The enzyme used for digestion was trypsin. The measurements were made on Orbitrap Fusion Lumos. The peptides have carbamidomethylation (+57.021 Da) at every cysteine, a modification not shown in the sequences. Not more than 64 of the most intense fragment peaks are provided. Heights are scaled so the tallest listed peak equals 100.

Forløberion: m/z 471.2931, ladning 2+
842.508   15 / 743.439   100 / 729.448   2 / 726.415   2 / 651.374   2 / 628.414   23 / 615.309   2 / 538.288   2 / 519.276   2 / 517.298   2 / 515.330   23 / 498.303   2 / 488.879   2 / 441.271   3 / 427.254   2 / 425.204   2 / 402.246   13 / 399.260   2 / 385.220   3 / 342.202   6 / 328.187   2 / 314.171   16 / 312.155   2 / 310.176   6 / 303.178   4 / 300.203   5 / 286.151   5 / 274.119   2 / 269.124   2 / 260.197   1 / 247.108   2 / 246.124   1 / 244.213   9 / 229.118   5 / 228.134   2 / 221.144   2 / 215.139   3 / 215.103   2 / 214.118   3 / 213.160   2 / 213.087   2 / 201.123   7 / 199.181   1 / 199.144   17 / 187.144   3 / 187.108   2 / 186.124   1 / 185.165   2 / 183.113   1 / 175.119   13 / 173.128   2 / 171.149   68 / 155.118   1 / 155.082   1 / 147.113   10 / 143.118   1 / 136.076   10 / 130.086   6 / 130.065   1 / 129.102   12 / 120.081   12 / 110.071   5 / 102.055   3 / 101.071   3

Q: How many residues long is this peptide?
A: The peptide has 8 residues.

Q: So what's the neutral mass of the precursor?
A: The calculation (m/z − 1.00728) × 2 returns 940.572 Da.

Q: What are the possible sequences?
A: VVDILVQR [near certain]

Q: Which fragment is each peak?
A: 101.071 is imm(Q); 171.149 is a2; 175.119 is y1; 185.165 is internal LV-CO; 187.108 is internal VD-CO; 199.144 is b2; 201.123 is internal DI-CO; 213.160 is internal LV; 215.103 is internal VD; 228.134 is internal VQ; 229.118 is internal DI; 286.151 is y2-NH3; 303.178 is y2; 314.171 is b3; 328.187 is internal VDI; 342.202 is internal DIL; 385.220 is y3-NH3; 399.260 is a4; 402.246 is y3; 427.254 is b4; 441.271 is internal VDIL; 498.303 is y4-NH3; 515.330 is y4; 628.414 is y5; 726.415 is y6-NH3; 743.439 is y6; 842.508 is y7

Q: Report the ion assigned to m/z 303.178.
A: Peak m/z 303.178 -> y2: the last 2 residues (QR), charge 1+.

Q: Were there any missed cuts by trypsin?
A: It has none.

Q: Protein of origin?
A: Glycerophosphoryl diester phosphodiesterase, putative (EHI_113970, C4M8W3), residues 165 to 172.